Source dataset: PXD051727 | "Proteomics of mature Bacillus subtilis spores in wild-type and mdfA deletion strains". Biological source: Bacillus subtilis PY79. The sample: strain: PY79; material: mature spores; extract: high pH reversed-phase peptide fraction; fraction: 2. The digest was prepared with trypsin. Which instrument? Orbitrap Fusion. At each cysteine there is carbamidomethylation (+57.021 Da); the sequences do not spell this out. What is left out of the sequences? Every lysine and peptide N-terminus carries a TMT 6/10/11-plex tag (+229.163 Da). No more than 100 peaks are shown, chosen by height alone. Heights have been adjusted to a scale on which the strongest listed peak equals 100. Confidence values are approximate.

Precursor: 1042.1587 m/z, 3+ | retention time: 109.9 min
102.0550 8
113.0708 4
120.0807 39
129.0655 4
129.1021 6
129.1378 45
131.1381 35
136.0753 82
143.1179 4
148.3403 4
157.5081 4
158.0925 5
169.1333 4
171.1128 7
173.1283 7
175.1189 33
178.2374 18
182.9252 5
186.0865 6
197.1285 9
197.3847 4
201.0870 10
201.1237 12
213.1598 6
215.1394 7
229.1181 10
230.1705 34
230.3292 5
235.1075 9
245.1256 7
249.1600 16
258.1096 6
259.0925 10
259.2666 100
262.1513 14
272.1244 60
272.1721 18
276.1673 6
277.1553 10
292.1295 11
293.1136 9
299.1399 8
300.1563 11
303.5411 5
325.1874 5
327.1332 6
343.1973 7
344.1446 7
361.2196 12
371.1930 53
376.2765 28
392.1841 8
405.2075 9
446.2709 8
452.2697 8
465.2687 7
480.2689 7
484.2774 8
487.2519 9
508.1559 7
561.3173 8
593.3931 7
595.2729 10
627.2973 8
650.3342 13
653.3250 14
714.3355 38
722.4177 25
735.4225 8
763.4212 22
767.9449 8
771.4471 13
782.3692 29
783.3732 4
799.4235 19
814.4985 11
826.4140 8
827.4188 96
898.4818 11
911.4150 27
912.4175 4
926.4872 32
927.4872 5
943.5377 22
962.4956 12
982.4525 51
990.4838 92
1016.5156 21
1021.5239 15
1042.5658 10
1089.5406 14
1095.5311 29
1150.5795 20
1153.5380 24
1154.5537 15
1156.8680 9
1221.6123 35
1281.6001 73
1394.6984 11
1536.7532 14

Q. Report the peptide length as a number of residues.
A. Residues: 24.

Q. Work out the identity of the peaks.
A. [(175.1189, "y1"), (262.1513, "y2"), (361.2196, "y3"), (653.3250, "y5"), (782.3692, "y6"), (911.4150, "y7"), (982.4525, "y8"), (1095.5311, "y9"), (1281.6001, "y11"), (1394.6984, "y12"), (480.2689, "b2"), (627.2973, "b3"), (714.3355, "b4"), (827.4188, "b5"), (990.4838, "b6"), (1153.5380, "b7"), (158.0925, "y1-NH3"), (245.1256, "y2-NH3"), (650.3342, "b4-CH4SO"), (763.4212, "b5-CH4SO"), (926.4872, "b6-CH4SO"), (1089.5406, "b7-CH4SO"), (452.2697, "a2"), (799.4235, "a5"), (143.1179, "int(LG-CO)"), (171.1128, "int(LG)"), (173.1283, "int(SL-CO)"), (201.0870, "int(AE)"), (201.1237, "int(SL)"), (229.1181, "int(LD)"), (235.1075, "int(FS)"), (249.1600, "int(LY-CO)"), (259.0925, "int(EE)"), (277.1553, "int(LY)"), (293.1136, "int(EY)"), (299.1399, "int(YY-CO)"), (300.1563, "int(LGE)"), (327.1332, "int(YY)"), (344.1446, "int(LDD)"), (371.1930, "int(GEIA)"), (392.1841, "int(YLD)"), (102.0550, "E immonium"), (120.0807, "F immonium"), (136.0753, "Y immonium"), (230.1705, "cleaved tag"), (129.1378, "reporter ion"), (131.1381, "reporter ion"), (783.3732, "y6 iso1"), (912.4175, "y7 iso1"), (927.4872, "b6-CH4SO iso1")]

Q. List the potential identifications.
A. SYM[Oxidation]SLYYLDDFSLGEIAEEYEVSR
Probability correct: 99%

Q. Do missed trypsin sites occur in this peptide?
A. It has none.